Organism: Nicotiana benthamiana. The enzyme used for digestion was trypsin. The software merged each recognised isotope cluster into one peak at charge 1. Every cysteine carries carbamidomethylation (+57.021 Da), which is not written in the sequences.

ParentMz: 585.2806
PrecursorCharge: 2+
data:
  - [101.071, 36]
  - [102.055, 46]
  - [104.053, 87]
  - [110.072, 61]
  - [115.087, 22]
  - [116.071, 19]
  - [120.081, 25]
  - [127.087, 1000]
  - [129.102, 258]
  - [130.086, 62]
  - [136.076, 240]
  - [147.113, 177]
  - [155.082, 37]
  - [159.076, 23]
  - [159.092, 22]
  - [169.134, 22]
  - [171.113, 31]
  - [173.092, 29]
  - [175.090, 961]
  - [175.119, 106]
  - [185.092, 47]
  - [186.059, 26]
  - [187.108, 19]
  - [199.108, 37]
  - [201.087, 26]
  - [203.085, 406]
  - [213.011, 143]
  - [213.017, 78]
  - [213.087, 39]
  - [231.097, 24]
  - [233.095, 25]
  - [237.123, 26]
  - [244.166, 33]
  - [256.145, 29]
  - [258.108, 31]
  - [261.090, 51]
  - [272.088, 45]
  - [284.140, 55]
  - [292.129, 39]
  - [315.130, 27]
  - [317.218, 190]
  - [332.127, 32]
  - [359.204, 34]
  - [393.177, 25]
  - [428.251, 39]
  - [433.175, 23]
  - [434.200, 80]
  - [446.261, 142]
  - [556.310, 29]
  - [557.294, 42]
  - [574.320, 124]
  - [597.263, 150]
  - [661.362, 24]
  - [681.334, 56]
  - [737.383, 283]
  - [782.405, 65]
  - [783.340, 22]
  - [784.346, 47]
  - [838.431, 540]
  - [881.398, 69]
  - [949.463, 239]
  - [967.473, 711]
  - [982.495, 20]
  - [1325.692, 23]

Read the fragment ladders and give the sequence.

Given a precursor m/z of 585.2806 and a charge of 2+, the neutral mass equals 1168.547 Da.

The y series is read from the C-terminus and starts from water plus a proton (19.018):
y1 147.113: +128.095 = K
y3 317.218: +170.105 = tentatively A + V, or G + L/I, order unknown
y4 446.261: +129.043 = E
y5 574.320: +128.059 = Q
y6 737.383: +163.063 = Y
y7 838.431: +101.048 = T
y8 967.473: +129.042 = E
Going from the last y ion to the whole peptide (MH+): 202.08 = tentatively A + M, or T + T, order unknown

b series (read from the N-terminus; start 1.007, a proton):
b2 203.085: +202.078 = tentatively A + M, or D + S, or T + T, order unknown
b3 332.127: +129.042 = E
b4 433.175: +101.048 = T

The steps fix <gap 202.078>ETYQE<gap 170.105>K, where a mass stands for residues that they leave open.

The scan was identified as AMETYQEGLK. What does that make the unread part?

AM weighs 202.078, for the gap of 202.078.
GL weighs 170.106, for the gap of 170.105.
Calculated mass 1168.543 Da; observed 1168.547 Da.

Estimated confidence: 99%
Identified fragments:
  175.09 a2
  967.47 y8
  838.43 y7
  203.09 b2
  737.38 y6
  129.10 y1-H2O
  136.08 immonium Y
  949.46 y8-H2O
  317.22 y3
  147.11 y1
  446.26 y4
  574.32 y5
  104.05 immonium M
  130.09 y1-NH3
  261.09 internal-ME
  102.06 immonium E
  557.29 y5-NH3
  292.13 internal-YQ
  213.09 internal-ET-H2O
  428.25 y4-H2O
  101.07 immonium Q
  332.13 b3
  258.11 internal-QE
  171.11 internal-GL
  556.31 y5-H2O
  315.13 internal-QEG
  233.10 internal-ME-CO
  393.18 internal-TYQ
  231.10 internal-ET
  433.18 b4